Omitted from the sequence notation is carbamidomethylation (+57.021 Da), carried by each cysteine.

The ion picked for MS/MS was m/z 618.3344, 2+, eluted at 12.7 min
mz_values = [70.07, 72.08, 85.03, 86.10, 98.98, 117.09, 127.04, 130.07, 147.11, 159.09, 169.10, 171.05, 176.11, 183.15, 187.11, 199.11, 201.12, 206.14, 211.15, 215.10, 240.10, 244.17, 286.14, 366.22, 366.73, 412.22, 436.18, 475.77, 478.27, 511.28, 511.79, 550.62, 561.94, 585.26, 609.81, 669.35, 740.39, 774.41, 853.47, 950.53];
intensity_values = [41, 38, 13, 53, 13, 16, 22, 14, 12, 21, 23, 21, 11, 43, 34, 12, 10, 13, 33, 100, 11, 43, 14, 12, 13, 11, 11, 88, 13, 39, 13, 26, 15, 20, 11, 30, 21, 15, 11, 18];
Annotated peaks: 244.17 y2 | 669.35 y7 | 740.39 y8 | 853.47 y9 | 950.53 y10 | 475.77 y10²⁺ | 215.10 b2 | 286.14 b3 | 478.27 b5-H2O | 187.11 a2 | 169.10 int(AP) | 70.07 imm(P) | 72.08 imm(V) | 86.10 imm(L/I)
Leading candidate: DVAPLAEAGPAPK
Est. probability: 99%
Modifications: none; Precursor error: -1.2 ppm; Matched intensity: 54%; Order not shown by the fragments: D1-V2, E7-A11, P12-K13

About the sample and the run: In terms of species, the sample is from Capra hircus. Sample conditions: strain: Murciano-Granadina; material: mature milk whey; time: full lactation; method: reversed-phase LC-MS/MS, positive mode, Q-TOF. Digestion of the proteins employed trypsin.